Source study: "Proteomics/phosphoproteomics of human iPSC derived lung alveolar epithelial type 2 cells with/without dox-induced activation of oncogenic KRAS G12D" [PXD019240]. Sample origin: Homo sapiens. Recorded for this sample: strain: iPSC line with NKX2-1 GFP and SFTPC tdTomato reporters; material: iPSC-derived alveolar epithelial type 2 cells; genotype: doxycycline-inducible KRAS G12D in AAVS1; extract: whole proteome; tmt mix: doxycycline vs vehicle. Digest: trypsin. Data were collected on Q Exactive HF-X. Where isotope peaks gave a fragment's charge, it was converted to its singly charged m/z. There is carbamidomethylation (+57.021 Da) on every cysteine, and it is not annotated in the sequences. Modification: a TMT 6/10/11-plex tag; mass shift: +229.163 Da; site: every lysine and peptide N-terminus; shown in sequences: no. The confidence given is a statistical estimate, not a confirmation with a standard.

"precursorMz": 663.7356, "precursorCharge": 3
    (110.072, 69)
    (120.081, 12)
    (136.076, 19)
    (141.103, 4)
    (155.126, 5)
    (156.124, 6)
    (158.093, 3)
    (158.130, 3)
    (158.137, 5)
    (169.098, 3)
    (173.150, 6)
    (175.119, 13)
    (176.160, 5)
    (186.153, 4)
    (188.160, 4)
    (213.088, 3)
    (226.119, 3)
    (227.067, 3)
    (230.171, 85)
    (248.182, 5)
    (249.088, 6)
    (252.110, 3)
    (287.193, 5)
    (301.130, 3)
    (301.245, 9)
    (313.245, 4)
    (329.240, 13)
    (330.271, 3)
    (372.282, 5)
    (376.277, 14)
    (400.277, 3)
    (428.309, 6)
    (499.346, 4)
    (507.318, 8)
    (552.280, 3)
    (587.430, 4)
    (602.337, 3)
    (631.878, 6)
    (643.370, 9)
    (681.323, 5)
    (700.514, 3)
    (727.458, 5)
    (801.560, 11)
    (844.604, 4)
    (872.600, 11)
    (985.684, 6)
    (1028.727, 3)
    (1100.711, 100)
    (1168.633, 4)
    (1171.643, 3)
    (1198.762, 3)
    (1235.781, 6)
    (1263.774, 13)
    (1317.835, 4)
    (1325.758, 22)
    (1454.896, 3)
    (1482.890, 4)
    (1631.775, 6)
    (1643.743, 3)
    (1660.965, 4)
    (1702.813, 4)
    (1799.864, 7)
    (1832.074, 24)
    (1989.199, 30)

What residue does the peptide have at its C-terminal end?
K (lysine).

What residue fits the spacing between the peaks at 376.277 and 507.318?
The gap amounts to 131.041; the matching residue is methionine (M) at residue mass 131.040.

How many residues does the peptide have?
It has 11 residues.

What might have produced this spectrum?
1) VVALDKNFHMK - very high, 99%

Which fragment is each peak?
110.072 is H immonium, 120.081 is F immonium, 230.171 is whole tag, 301.245 is a1, 329.240 is b1, 376.277 is y1, 428.309 is b2, 499.346 is b3, 507.318 is y2, 631.878 is y6++, 727.458 is b5, 1198.762 is b7, 1454.896 is a9, 1482.890 is b9, 1660.965 is y10, 1989.199 is parent

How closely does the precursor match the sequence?
Error in ppm: 0.0 (calculated m/z 663.7356).

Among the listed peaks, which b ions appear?
b1, b2, b3, b5, b7 and b9.

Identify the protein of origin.
Zyxin (ZYX, Q15942), residues 523 to 533.